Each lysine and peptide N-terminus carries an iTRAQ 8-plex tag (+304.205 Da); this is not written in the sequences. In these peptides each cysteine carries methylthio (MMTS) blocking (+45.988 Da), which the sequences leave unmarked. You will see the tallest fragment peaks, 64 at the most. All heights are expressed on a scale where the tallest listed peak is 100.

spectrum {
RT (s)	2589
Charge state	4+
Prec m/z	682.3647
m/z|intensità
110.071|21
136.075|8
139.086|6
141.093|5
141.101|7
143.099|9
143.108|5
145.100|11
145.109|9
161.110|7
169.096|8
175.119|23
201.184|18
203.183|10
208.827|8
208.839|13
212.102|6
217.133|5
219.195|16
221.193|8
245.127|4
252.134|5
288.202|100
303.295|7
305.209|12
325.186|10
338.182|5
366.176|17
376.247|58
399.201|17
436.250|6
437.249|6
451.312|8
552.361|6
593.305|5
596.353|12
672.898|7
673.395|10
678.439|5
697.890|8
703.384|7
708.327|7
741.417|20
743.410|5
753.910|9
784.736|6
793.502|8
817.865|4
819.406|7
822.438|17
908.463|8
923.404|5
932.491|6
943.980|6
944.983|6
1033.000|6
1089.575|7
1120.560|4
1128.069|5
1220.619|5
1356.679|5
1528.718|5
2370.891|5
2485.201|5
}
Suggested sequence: APPGNVAGN[Deamidated]HTWIGPPQRPADLR (good)
Matched intensity: 49%
Bond coverage: 9 of 22
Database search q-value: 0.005
Precursor neutral mass: 2725.430 Da
Order taken from the database: P2-N5, G8-N9, W12-D21
Assignments: 110.07 imm H | 141.10 int. PA-CO | 169.10 int. PA | 175.12 y1 | 252.13 int. PPG | 288.20 y2 | 305.21 whole tag | 366.18 int. PPGN | 376.25 b1 | 703.38 y12^2+ | 741.42 b5 | 753.91 y13^2+ | 822.44 y14^2+ | 908.46 y16^2+ | 943.98 y17^2+ | 1089.58 y10-NH3 | 1220.62 b10

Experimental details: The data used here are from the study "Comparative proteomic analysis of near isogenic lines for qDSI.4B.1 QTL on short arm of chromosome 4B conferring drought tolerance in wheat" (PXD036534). Taxonomy: Triticum aestivum. Sample details: strain: near-isogenic line pair qDSI.4B.1-8; material: flag leaf; time: 7 days after anthesis; fraction: 8. Digestion: trypsin. Instrument used: Q Exactive HF.